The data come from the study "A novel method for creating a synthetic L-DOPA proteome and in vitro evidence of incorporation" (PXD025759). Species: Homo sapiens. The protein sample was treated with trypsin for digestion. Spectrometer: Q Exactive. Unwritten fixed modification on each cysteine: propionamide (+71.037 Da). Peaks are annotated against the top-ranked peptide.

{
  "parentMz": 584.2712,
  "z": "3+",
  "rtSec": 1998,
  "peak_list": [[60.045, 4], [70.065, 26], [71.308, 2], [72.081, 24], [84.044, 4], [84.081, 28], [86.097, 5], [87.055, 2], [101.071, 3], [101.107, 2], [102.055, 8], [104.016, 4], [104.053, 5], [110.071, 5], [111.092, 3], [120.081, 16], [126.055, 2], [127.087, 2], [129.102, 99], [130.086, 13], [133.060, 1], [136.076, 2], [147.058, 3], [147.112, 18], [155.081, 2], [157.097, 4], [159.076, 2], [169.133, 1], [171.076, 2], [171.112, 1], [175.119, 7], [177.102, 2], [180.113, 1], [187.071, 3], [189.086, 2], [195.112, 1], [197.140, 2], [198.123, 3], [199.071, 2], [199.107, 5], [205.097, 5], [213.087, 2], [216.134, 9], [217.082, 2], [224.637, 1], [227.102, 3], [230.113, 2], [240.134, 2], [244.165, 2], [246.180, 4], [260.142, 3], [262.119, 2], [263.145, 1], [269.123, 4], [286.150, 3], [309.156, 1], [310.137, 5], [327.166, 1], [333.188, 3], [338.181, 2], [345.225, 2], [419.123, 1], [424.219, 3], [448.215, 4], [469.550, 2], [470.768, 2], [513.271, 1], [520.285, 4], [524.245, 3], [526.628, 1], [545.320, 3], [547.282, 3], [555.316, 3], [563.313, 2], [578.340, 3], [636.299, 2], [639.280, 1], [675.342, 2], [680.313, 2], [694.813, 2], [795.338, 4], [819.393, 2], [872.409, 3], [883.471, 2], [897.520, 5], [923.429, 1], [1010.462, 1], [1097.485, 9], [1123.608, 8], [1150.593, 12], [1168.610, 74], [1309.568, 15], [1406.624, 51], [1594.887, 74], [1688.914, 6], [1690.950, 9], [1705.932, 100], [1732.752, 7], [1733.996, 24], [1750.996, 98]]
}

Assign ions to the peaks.
129.102: y(1)-H2O; 1406.624: y(12); 84.081: K-NH3 immonium; 70.065: P immonium; 72.081: V immonium; 147.112: y(1); 1309.568: y(11); 130.086: y(1)-NH3; 1097.485: y(9); 102.055: a(1); 104.053: M immonium; 310.137: int PPD; 84.044: E-H2O immonium; 246.180: y(2); 60.045: S immonium; 795.338: y(6); 424.219: b(4)-H2O; 636.299: b(6)-H2O; 189.086: a(2); 694.813: y(12)-H2O²⁺; 217.082: b(2); 680.313: y(5); 101.107: K immonium; 199.071: b(2)-H2O; 327.166: b(3)-H2O; 923.429: y(7); 1010.462: y(8); 419.123: int DEC

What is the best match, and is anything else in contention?
ESKPPDSSKDECMVK
ID confidence: confident
Other possibilities: none in contention
Probably mixed in: FGGSGSQVDSAR (2+, m/z 584.27): 175.119: y(1); 205.097: b(2); 262.119: b(3); 333.188: y(3); 448.215: y(4); 547.282: y(5); 675.342: y(6); 819.393: y(8)